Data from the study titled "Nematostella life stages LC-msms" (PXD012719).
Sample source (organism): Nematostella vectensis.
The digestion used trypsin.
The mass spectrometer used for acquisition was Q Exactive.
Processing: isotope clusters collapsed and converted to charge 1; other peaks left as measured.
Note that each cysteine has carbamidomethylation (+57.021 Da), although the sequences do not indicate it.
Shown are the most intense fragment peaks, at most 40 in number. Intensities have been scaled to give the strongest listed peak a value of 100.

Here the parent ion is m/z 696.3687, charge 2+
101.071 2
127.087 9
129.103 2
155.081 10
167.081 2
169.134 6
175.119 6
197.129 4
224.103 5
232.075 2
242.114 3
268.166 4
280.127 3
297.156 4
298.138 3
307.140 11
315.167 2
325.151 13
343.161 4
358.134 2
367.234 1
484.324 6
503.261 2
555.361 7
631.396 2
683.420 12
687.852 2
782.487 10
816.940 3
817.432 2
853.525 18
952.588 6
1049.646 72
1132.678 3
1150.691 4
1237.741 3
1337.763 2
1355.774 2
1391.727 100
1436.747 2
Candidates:
1. CAIMREPLVFR [very likely]
Precursor error: +1.1 ppm
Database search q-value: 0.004
Source protein: Serpin domain-containing protein (NEMVEDRAFT_v1g122048, A7SKW7)
Residues: 336-346
Ions assigned: 175.12 is y1 | 232.08 is b2 | 631.40 is y5 | 687.85 is parent-NH3++ | 1391.73 is parent